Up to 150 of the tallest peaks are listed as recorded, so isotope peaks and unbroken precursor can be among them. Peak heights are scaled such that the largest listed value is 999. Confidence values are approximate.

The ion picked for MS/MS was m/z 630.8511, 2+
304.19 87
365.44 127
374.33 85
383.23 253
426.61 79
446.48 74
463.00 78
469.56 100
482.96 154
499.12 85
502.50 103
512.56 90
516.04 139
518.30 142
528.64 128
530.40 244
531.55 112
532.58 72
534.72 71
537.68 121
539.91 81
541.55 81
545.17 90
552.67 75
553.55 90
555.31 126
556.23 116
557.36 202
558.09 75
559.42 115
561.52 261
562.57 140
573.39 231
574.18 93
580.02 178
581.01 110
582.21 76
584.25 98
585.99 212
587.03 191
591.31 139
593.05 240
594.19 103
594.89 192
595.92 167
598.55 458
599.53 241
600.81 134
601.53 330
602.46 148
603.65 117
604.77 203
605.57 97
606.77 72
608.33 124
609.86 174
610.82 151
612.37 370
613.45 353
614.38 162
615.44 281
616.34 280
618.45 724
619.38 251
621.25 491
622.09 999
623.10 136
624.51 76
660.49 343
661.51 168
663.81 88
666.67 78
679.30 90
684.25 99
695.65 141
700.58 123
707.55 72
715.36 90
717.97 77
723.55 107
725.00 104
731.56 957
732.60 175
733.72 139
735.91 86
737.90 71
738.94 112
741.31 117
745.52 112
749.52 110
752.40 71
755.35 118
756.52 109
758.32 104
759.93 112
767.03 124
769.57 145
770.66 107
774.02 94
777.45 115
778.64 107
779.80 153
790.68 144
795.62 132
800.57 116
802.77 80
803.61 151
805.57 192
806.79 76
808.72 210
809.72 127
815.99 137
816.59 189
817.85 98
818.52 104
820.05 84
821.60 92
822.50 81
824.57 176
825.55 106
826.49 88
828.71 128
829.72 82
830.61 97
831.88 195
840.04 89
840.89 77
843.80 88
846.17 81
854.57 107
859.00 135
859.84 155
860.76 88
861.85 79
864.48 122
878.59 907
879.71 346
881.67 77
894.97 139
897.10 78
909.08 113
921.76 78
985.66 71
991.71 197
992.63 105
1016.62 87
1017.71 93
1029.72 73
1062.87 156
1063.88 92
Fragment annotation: 446.48 is y4, 561.52 is y5 +D, 660.49 is y6 +V, 731.56 is y7 +A, 878.59 is y8 +F, 991.71 is y9 +L, 530.40 is b5, 601.53 is b6 +A, 700.58 is b7 +V, 985.66 is b10 +DAV, 622.09 is precursor-H2O^2, 531.55 is b5 isotope, 602.46 is b6 isotope, 661.51 is y6 isotope, 732.60 is y7 isotope, 879.71 is y8 isotope, 992.63 is y9 isotope
Possible identities:
#1 TPALFAVDAVTR, 99%
PTMs: none; Elemental formula: C57H93N15O17; Calculated mass: 1259.6874 Da; Backbone bonds with an ion: 7 of 11; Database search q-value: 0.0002; Residues the ladder does not order: T1-A3, A9-V10, T11-R12

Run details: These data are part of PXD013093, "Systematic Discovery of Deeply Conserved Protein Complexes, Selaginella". The sample was taken from Selaginella moellendorffii. Conditions of this sample: run type: fraction series; material: green tissue; extract: native protein extract, size exclusion chromatography; fraction: SEC fraction 05. Peptides were produced with trypsin as the protease. Spectrometer: Orbitrap Fusion Lumos. Low-resolution MS/MS; allow 0.5 m/z on fragment masses.